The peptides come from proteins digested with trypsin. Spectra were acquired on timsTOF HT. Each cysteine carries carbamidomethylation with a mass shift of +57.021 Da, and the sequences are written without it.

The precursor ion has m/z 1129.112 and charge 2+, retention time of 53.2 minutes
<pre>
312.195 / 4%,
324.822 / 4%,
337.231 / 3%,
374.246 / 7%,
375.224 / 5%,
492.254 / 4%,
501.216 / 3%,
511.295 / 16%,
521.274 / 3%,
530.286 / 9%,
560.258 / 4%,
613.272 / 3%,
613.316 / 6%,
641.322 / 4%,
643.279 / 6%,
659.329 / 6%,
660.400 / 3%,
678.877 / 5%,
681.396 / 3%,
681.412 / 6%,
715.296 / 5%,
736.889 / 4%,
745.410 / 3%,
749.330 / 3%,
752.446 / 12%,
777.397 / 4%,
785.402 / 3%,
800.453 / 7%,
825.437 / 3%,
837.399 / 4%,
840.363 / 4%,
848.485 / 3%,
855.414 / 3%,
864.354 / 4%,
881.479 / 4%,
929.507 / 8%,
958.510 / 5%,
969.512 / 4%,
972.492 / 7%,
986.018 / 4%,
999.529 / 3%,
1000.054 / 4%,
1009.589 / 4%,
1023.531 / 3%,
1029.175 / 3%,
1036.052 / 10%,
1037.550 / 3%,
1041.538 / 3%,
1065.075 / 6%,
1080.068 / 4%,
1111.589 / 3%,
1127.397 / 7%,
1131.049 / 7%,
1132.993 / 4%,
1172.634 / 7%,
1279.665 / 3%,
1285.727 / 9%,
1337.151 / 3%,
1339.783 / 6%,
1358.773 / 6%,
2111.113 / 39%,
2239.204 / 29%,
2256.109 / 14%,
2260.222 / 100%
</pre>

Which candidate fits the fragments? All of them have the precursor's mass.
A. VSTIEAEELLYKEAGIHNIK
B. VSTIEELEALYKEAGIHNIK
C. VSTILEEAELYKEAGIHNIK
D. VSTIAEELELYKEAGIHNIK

B, sequence VSTIEELEALYKEAGIHNIK.

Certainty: 99%
Peaks accounted for:
mz,ion
374.246,y3
511.295,y4
530.286,b5
641.322,b6-H2O
659.329,b6
678.877,y12^2
681.412,y6
752.446,y7
881.479,y8
972.492,b9
999.529,b18^2
1009.589,y9
1036.052,y18^2
1172.634,y10
1285.727,y11
2111.113,b19